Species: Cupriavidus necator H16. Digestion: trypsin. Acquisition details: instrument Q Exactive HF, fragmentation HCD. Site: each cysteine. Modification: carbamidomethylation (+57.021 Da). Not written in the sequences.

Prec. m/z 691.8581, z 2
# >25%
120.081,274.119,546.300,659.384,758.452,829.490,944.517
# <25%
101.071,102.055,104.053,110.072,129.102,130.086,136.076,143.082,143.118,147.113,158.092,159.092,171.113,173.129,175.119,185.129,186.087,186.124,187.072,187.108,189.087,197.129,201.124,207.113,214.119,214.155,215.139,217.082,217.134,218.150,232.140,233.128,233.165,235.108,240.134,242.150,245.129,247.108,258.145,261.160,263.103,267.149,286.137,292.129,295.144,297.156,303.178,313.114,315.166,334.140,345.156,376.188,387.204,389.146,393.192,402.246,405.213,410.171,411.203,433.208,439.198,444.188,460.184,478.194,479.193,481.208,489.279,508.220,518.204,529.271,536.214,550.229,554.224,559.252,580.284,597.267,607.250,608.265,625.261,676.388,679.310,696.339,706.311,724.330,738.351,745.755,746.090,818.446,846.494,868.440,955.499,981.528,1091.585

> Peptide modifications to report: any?
No modifications to list.

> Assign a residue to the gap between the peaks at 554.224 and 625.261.
Gap 71.037: alanine (A), residue mass 71.037.

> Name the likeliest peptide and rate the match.
GSFFDAVIGSVAGR 0.99

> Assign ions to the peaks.
- imm(F), 120.081
- internal AV-28, 143.118
- y1-17, 158.092
- internal AV, 171.113
- y1, 175.119
- internal DA, 187.072
- internal SV, 187.108
- internal SF-28, 207.113
- y2, 232.140
- internal SF, 235.108
- internal IGS-18, 240.134
- internal IGS, 258.145
- internal FD, 263.103
- internal FF-28, 267.149
- b3-18, 274.119
- b3, 292.129
- internal FF, 295.144
- y3, 303.178
- internal GSVA, 315.166
- internal FDA, 334.140
- y4, 402.246
- internal FFD, 410.171
- a4, 411.203
- internal FDAV, 433.208
- b4, 439.198
- internal FFDA, 481.208
- y5, 489.279
- y6-17, 529.271
- b5-18, 536.214
- y6, 546.300
- b5, 554.224
- a6, 597.267
- b6-18, 607.250
- b6, 625.261
- y7, 659.384
- a7, 696.339
- b7, 724.330
- y8, 758.452
- y9, 829.490
- y10, 944.517
- y11, 1091.585

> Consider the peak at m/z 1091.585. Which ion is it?
The peak at m/z 1091.585 belongs to y11, i.e. the last 11 residues (FDAVIGSVAGR), charge 1+.

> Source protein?
Universal stress protein, UspA family (H16_A0533, Q0KE88), residues 129 to 142; the same sequence is also encoded elsewhere (other genes: 1).

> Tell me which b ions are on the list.
b3, b4, b5, b6 and b7.